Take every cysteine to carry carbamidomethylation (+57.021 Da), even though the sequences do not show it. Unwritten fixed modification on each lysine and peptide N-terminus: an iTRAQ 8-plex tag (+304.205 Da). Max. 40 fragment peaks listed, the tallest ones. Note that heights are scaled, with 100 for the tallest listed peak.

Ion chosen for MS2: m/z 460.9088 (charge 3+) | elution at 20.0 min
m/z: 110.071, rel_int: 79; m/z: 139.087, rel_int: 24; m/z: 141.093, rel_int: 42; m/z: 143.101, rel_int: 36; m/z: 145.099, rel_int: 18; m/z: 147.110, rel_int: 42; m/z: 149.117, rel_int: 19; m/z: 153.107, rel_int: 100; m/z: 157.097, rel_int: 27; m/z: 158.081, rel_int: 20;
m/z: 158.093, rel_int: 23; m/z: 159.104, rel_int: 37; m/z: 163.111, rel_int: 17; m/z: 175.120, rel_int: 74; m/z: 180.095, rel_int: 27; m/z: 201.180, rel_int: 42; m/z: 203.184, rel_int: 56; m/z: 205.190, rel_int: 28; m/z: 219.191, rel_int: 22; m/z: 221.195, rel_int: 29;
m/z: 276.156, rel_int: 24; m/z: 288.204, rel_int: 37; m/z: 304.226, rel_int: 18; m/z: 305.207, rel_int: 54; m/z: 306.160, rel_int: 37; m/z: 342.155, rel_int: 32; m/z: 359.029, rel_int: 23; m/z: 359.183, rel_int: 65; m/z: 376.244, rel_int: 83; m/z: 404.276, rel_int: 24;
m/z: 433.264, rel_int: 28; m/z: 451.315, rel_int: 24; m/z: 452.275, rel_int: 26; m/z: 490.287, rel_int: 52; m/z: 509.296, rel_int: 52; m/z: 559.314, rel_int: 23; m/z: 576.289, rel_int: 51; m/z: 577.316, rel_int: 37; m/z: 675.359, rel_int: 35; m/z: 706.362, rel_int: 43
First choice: ANSEVAQW[Oxidation]R
Posterior probability: 0.70
Neutral mass: 1379.705 Da
Assignments:
m/z: 110.071, rel_int: 79, ann: unassigned; m/z: 139.087, rel_int: 24, ann: unassigned; m/z: 141.093, rel_int: 42, ann: unassigned; m/z: 143.101, rel_int: 36, ann: unassigned; m/z: 145.099, rel_int: 18, ann: unassigned; m/z: 147.110, rel_int: 42, ann: unassigned; m/z: 149.117, rel_int: 19, ann: unassigned; m/z: 153.107, rel_int: 100, ann: unassigned; m/z: 157.097, rel_int: 27, ann: unassigned; m/z: 158.081, rel_int: 20, ann: unassigned;
m/z: 158.093, rel_int: 23, ann: y_1-NH3; m/z: 159.104, rel_int: 37, ann: unassigned; m/z: 163.111, rel_int: 17, ann: unassigned; m/z: 175.120, rel_int: 74, ann: y_1; m/z: 180.095, rel_int: 27, ann: unassigned; m/z: 201.180, rel_int: 42, ann: unassigned; m/z: 203.184, rel_int: 56, ann: unassigned; m/z: 205.190, rel_int: 28, ann: unassigned; m/z: 219.191, rel_int: 22, ann: unassigned; m/z: 221.195, rel_int: 29, ann: unassigned;
m/z: 276.156, rel_int: 24, ann: unassigned; m/z: 288.204, rel_int: 37, ann: unassigned; m/z: 304.226, rel_int: 18, ann: unassigned; m/z: 305.207, rel_int: 54, ann: unassigned; m/z: 306.160, rel_int: 37, ann: unassigned; m/z: 342.155, rel_int: 32, ann: unassigned; m/z: 359.029, rel_int: 23, ann: unassigned; m/z: 359.183, rel_int: 65, ann: y_2-H2O; m/z: 376.244, rel_int: 83, ann: b_1; m/z: 404.276, rel_int: 24, ann: unassigned;
m/z: 433.264, rel_int: 28, ann: unassigned; m/z: 451.315, rel_int: 24, ann: unassigned; m/z: 452.275, rel_int: 26, ann: unassigned; m/z: 490.287, rel_int: 52, ann: b_2; m/z: 509.296, rel_int: 52, ann: unassigned; m/z: 559.314, rel_int: 23, ann: b_3-H2O; m/z: 576.289, rel_int: 51, ann: y_4; m/z: 577.316, rel_int: 37, ann: b_3; m/z: 675.359, rel_int: 35, ann: y_5; m/z: 706.362, rel_int: 43, ann: b_4

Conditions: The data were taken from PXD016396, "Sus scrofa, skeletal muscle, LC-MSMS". The sample under study is from Sus scrofa domesticus. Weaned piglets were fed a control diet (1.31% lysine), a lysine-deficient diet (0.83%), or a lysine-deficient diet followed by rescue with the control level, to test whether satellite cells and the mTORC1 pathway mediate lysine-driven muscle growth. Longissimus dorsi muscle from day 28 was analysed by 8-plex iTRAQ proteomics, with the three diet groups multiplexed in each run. Muscle lysed in SDS/urea buffer with PMSF, reduced with TCEP, alkylated with iodoacetamide, trypsin digested, iTRAQ 8-plex labelled, pooled and fractionated; nano-LC-MS/MS on an Orbitrap instrument. Experimental condition: run type: fraction series; strain: Duroc x Landrace x Large White crossbred; material: longissimus dorsi skeletal muscle; multiplexed diets: control (1.31% lysine), lysine deficiency (0.83% lysine), lysine rescue, pooled reference; fraction: 12. Proteins were proteolysed with trypsin. Instrument and fragmentation method: Orbitrap Fusion, HCD.